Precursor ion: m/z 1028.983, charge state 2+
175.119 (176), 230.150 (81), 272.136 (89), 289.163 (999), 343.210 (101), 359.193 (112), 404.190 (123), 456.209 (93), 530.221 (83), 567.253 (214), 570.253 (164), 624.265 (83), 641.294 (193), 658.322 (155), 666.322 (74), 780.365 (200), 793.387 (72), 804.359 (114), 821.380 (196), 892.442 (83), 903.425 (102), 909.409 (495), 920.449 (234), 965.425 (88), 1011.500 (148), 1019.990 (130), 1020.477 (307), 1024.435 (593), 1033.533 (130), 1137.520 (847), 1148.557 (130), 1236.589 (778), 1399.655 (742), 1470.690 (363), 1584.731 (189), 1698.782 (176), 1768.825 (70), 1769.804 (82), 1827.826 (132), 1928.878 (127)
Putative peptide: KTENNAYVIDENVYDNR
Confidence: 99%
Modifications: none
Molecular formula: C87H133N25O33
Intensity explained: 91%
Bonds covered: 16 of 16
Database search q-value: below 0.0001
Protein: Uncharacterized protein (A0A8R2AQY1)
Location: 196-212
Species: Bombyx mori
Measured neutral mass: 2055.951 Da
Residues the ladder does not order: none
Ion assignments: y1 = 175.119, b2 = 230.150, y2-NH3 = 272.136, y2 = 289.163, b3 = 359.193, y3 = 404.190, b4-NH3 = 456.209, y4 = 567.253, b5-NH3 = 570.253, b6-NH3 = 641.294, b6 = 658.322, y5 = 666.322, y6 = 780.365, a7 = 793.387, b7-NH3 = 804.359, b7 = 821.380, b8-NH3 = 903.425, y7 = 909.409, b8 = 920.449, parent-NH3++ = 1020.477, y8 = 1024.435, b9 = 1033.533, y9 = 1137.520, b10 = 1148.557, y10 = 1236.589, y11 = 1399.655, y12 = 1470.690, y13 = 1584.731, y14 = 1698.782, y15 = 1827.826, y16 = 1928.878

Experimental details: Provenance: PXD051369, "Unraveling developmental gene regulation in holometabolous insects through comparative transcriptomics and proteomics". Source organism: Bombyx mori. Sample conditions: material: whole animal; time: pupa, day 3 post-pupation; stage: pupa. Proteins were digested with trypsin. Spectra from Orbitrap Exploris 480, fragmentation method HCD.